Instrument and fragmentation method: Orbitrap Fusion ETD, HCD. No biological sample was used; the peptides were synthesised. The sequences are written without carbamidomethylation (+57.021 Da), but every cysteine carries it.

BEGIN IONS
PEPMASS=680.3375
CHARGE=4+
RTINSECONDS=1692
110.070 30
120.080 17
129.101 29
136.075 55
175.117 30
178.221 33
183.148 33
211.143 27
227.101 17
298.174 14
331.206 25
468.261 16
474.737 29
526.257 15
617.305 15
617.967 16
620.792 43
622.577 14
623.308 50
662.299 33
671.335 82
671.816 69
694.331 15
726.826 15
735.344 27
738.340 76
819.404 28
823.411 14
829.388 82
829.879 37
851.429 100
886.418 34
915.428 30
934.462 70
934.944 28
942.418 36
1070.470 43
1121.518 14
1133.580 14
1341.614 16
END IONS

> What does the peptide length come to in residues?
Its length is 25 residues.

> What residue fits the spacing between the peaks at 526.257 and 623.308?
A gap of 97.051 fits proline (P), residue mass 97.053.

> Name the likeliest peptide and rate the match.
  ISHTSPDIPLSTQTGIQENCAHGVR | very high, 99%

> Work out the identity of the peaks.
175.117: y1 +R, 331.206: y3 +GV, 468.261: y4 +H, 942.418: y8, 1070.470: y9 +Q, 620.792: y11^2 +GI, 1341.614: y12 +T, 671.335: y12^2, 735.344: y13^2 +Q, 829.388: y15^2 +ST, 934.462: y17^2 +PL, 526.257: b5, 623.308: b6 +P, 738.340: b7 +D, 851.429: b8 +I, 474.737: b9^2 +P, 662.299: y12-H2O^2, 726.826: y13-NH3^2, 183.148: internal IP-CO, 211.143: internal IP, 298.174: internal PLS, 110.070: H immonium, 829.879: y15^2 13C

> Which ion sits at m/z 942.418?
At m/z 942.418: y8, corresponding to the last 8 residues (ENCAHGVR), charge 1+.

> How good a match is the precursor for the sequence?
The error is +0.6 ppm relative to the theoretical m/z of 680.3371.

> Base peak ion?
m/z 851.429: b8, the first 8 residues (ISHTSPDI), charge 1+.

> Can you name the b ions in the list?
b5, b6, b7, b8 and b9.